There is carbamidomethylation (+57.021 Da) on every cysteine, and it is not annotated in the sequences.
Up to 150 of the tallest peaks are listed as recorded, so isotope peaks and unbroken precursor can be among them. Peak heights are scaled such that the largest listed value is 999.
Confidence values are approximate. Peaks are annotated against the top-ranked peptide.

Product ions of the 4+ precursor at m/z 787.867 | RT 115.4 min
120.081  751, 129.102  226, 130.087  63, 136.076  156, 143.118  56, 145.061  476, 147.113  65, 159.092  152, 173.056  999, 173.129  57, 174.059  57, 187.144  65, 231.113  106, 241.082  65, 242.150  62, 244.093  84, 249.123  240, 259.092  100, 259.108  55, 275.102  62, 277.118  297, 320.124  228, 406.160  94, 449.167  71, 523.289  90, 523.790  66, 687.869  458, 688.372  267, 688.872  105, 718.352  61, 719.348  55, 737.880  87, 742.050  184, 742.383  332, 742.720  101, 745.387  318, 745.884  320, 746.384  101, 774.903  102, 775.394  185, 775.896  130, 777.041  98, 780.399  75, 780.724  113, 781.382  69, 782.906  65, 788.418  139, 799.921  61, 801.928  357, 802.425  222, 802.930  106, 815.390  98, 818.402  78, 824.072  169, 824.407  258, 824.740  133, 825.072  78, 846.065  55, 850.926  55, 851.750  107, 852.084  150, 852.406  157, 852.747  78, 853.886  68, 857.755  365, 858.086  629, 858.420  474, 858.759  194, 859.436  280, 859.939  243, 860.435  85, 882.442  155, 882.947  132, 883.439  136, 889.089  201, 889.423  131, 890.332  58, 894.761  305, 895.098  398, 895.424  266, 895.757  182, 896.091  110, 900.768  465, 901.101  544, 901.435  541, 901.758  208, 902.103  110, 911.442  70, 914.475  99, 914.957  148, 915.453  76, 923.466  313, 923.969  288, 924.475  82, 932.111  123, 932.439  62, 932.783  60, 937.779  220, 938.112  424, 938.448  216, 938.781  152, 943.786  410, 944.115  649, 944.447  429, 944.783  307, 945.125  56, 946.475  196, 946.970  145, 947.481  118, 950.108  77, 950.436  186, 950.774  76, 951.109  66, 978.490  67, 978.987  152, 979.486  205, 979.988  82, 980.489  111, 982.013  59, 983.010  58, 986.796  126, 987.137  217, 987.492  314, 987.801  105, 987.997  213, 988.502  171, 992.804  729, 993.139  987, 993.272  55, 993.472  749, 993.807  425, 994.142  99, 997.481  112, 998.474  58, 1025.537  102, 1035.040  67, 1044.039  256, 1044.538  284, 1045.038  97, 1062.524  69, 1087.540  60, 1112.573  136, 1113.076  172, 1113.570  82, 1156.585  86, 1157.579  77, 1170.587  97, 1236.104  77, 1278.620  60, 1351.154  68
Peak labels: 147.11 -> y1, 523.29 -> y9^2, 687.87 -> y12^2, 745.39 -> y13^2, 801.93 -> y14^2, 859.44 -> y15^2, 923.47 -> y16^2, 987.49 -> y17^2, 1044.04 -> y18^2, 1112.57 -> y19^2, 742.05 -> y19^3, 780.40 -> y20^3, 824.07 -> y21^3, 857.76 -> y22^3, 900.77 -> y23^3, 943.79 -> y24^3, 992.80 -> y25^3, 173.06 -> b1, 320.12 -> b2, 449.17 -> b3, 129.10 -> y1-H2O, 130.09 -> y1-NH3, 850.93 -> y15-NH3^2, 914.48 -> y16-H2O^2, 914.96 -> y16-NH3^2, 978.49 -> y17-H2O^2, 978.99 -> y17-NH3^2, 1035.04 -> y18-H2O^2, 145.06 -> a1, 241.08 -> int EE-H2O, 242.15 -> int LQ, 244.09 -> int QD, 249.12 -> int FE-CO, 259.09 -> int EE, 259.11 -> int FE-H2O, 277.12 -> int FE, 406.16 -> int FEE, 120.08 -> Imm-F, 174.06 -> b1 iso1, 523.79 -> y9^2 iso1, 688.37 -> y12^2 iso1, 688.87 -> y12^2 iso2, 742.38 -> y19^3 iso1, 742.72 -> y19^3 iso2, 745.88 -> y13^2 iso1, 746.38 -> y13^2 iso2, 802.43 -> y14^2 iso1, 802.93 -> y14^2 iso2, 824.41 -> y21^3 iso1, 824.74 -> y21^3 iso2, 825.07 -> y21^3 iso3, 858.09 -> y22^3 iso1, 858.42 -> y22^3 iso2, 858.76 -> y22^3 iso3, 859.94 -> y15^2 iso1, 860.44 -> y15^2 iso2, 901.10 -> y23^3 iso1, 901.44 -> y23^3 iso2, 915.45 -> y16-NH3^2 iso1, 923.97 -> y16^2 iso1, 924.48 -> y16^2 iso2, 944.12 -> y24^3 iso1, 944.45 -> y24^3 iso2, 944.78 -> y24^3 iso3, 979.49 -> y17-NH3^2 iso1, 979.99 -> y17-NH3^2 iso2, 980.49 -> y17-NH3^2 iso3, 988.00 -> y17^2 iso1, 988.50 -> y17^2 iso2, 993.14 -> y25^3 iso1, 993.47 -> y25^3 iso2, 993.81 -> y25^3 iso3, 1044.54 -> y18^2 iso1, 1045.04 -> y18^2 iso2, 1113.08 -> y19^2 iso1, 1113.57 -> y19^2 iso2
Putative IDs:
1. (carb)-EFEETMDHLQQDIDSLESERGALREK - 60%
2. anything else - 40%

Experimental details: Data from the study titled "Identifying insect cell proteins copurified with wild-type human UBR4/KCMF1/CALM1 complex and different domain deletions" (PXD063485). Organism: Trichoplusia ni. Sample details: strain: High Five cells; material: purified recombinant human UBR4/KCMF1/CALM1 complex with copurified insect proteins; extract: HisTrap affinity and size-exclusion purification. The digest was prepared with trypsin. Fragmentation was carried out by HCD, with Orbitrap Exploris 480 as the instrument.